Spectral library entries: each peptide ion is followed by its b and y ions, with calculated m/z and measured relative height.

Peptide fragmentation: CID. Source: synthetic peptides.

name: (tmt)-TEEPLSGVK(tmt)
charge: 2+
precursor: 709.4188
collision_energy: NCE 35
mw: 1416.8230
ions:
  331.218: 12  # b1
  376.276: 29  # y1
  415.271: 1  # y6^2
  460.260: 37  # b2
  475.344: 6  # y2
  532.366: 20  # y3
  589.303: 73  # b3
  619.398: 26  # y4
  686.356: 8  # b4
  732.482: 5  # y5
  799.440: 12  # b5
  829.534: 100  # y6
  886.472: 9  # b6
  943.493: 10  # b7
  958.577: 20  # y7
  1042.562: 15  # b8
  1087.620: 11  # y8

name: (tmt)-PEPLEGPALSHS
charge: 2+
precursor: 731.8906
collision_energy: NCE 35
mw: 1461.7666
ions:
  243.109: 24  # y2
  327.223: 1  # b1
  330.141: 26  # y3
  399.193: 2  # y8^2
  443.225: 13  # y4
  455.735: 2  # y9^2
  456.266: 56  # b2
  504.261: 2  # y10^2
  514.262: 5  # y5
  553.318: 7  # b3
  568.783: 7  # y11^2
  611.315: 41  # y6
  666.402: 100  # b4
  668.336: 61  # y7
  795.445: 77  # b5
  797.379: 45  # y8
  852.466: 35  # b6
  910.463: 2  # y9
  949.519: 2  # b7
  1007.516: 18  # y10
  1020.556: 28  # b8
  1133.640: 40  # b9
  1136.558: 20  # y11
  1220.672: 27  # b10

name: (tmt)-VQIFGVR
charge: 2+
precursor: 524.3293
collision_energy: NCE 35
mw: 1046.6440
ions:
  175.119: 58  # y1
  239.642: 2  # y4^2
  274.187: 1  # y2
  296.184: 2  # y5^2
  329.239: 56  # b1
  331.209: 10  # y3
  360.214: 1  # y6^2
  457.297: 49  # b2
  478.277: 20  # y4
  570.381: 65  # b3
  591.361: 19  # y5
  717.450: 62  # b4
  719.420: 81  # y6
  774.471: 100  # b5
  873.540: 99  # b6

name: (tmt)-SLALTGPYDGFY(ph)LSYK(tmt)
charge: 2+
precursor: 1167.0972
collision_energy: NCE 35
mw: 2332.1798
ions:
  376.276: 16  # y1
  430.286: 9  # b2
  501.323: 22  # b3
  539.339: 7  # y2
  614.407: 23  # b4
  626.371: 10  # y3
  651.304: 2  # y8^2
  715.455: 23  # b5
  732.836: 3  # y9^2
  739.455: 9  # y4
  772.477: 16  # b6
  781.362: 3  # y10^2
  809.873: 6  # y11^2
  860.397: 8  # y12^2
  869.529: 7  # b7
  916.939: 6  # y13^2
  952.458: 4  # y14^2
  982.485: 10  # y5
  1009.000: 5  # y15^2
  1032.593: 24  # b8
  1129.553: 34  # y6
  1147.620: 89  # b9
  1186.575: 100  # y7
  1204.641: 6  # b10
  1301.602: 11  # y8
  1351.710: 6  # b11
  1464.665: 7  # y9
  1561.718: 15  # y10
  1594.739: 2  # b12
  1618.739: 21  # y11
  1707.823: 4  # b13
  1719.787: 13  # y12
  1794.855: 1  # b14
  1832.871: 7  # y13
  1903.908: 3  # y14
  1957.919: 4  # b15

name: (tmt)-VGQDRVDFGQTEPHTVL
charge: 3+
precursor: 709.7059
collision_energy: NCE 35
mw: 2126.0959
ions:
  235.142: 4  # y4^2
  500.275: 17  # b7^2
  566.330: 9  # y5
  573.809: 1  # b8^2
  629.346: 4  # b4
  666.349: 32  # b10^2
  695.372: 3  # y6
  716.873: 3  # b11^2
  749.886: 2  # y13^2
  781.394: 100  # b12^2
  829.920: 4  # b13^2
  884.515: 2  # b6
  898.450: 9  # b14^2
  899.940: 2  # y16^2
  1128.568: 2  # y10

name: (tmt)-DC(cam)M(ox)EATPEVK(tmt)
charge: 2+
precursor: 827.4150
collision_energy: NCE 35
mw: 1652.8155
ions:
  345.197: 78  # b1
  376.276: 33  # y1
  475.344: 44  # y2
  701.440: 100  # y4
  781.306: 22  # b4
  802.487: 22  # y5
  852.343: 11  # b5
  873.524: 33  # y6
  953.391: 33  # b6
  1179.486: 22  # b8
  1278.554: 22  # b9
  1309.633: 56  # y9

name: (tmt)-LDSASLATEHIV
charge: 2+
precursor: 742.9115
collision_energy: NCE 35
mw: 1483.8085
ions:
  368.229: 3  # y3
  458.281: 3  # b2
  598.320: 2  # y5
  616.350: 1  # b4
  627.830: 100  # b10^2
  669.357: 1  # y6
  684.372: 72  # b11^2
  703.382: 2  # b5
  816.466: 3  # b6
  887.504: 7  # b7
  988.551: 4  # b8
  1027.542: 2  # y10
  1117.594: 22  # b9